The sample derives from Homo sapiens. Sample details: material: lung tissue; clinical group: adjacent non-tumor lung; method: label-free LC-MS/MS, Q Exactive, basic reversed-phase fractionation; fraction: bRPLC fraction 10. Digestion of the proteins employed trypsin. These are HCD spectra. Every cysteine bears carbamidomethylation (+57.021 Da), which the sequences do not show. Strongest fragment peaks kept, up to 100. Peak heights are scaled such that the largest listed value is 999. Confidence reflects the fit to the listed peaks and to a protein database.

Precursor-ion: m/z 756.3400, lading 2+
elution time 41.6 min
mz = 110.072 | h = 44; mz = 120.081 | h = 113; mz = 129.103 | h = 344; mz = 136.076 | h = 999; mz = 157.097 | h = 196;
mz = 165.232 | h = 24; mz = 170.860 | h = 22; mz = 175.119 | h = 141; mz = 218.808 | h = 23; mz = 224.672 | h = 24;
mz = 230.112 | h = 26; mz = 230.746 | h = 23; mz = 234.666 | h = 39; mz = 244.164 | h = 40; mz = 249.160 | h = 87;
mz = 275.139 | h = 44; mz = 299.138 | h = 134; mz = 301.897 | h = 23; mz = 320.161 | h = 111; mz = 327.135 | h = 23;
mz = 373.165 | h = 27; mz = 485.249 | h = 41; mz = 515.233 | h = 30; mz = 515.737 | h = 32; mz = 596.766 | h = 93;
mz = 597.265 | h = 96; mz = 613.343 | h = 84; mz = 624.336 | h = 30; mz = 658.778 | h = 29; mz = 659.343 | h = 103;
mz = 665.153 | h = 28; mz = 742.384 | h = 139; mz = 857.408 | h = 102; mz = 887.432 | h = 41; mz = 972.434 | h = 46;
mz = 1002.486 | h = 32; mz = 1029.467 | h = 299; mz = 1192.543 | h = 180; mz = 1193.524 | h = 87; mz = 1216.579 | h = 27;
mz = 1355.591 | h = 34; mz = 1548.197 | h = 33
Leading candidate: [+43.0058]-LYYGDDEKYFR - highly likely, 90%
Modified residues: carbamylation on the N-terminus | Calculated monoisotopic mass: 1510.6729 Da | Mass error: -4.9 ppm | Explained intensity: 79% | Observed mass: 1510.665 Da | Order taken from the database: Y9-F10
Marked peaks: 175.119 (y1); 485.249 (y3); 613.343 (y4); 742.384 (y5); 857.408 (y6); 972.434 (y7); 1029.467 (y8); 515.233 (y8++); 1192.543 (y9); 596.766 (y9++); 1355.591 (y10); 157.097 (b1); 320.161 (b2); 129.103 (a1); 299.138 (internal YY-CO); 327.135 (internal YY); 120.081 (Imm-F); 136.076 (Imm-Y); 515.737 (y8++ isotope); 597.265 (y9++ isotope)